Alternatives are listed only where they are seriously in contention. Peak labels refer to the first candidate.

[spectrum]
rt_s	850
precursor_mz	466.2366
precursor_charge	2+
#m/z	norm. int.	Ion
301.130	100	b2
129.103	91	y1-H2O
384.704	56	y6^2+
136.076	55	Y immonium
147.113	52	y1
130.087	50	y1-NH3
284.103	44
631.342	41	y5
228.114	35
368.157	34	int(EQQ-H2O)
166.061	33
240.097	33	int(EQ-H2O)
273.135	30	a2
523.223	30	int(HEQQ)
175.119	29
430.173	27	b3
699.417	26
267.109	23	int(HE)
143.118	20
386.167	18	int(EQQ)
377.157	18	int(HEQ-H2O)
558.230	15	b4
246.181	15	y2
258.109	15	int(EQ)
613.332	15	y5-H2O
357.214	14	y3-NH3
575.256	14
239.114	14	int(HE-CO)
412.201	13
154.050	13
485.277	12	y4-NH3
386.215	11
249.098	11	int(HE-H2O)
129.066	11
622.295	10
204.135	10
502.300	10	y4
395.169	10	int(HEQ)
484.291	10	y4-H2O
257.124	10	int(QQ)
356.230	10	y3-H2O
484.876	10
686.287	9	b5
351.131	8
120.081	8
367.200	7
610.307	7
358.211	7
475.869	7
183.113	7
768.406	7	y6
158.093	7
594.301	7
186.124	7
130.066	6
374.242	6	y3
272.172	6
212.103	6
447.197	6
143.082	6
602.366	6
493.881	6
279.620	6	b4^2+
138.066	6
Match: YHEQQVK
Estimated probability: 0.99
PTMs: none
Calculated mass: 930.4559 Da
Precursor mass error: +2.9 ppm
Backbone bonds with an ion: 6 of 6
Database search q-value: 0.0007
Species: Homo sapiens
Termini: one end was not made by the enzyme

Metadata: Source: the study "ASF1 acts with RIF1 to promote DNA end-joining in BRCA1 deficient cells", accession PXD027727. The specimen is from Homo sapiens. Protein cleavage by trypsin. Mass spectrometer Q Exactive HF, fragmentation HCD.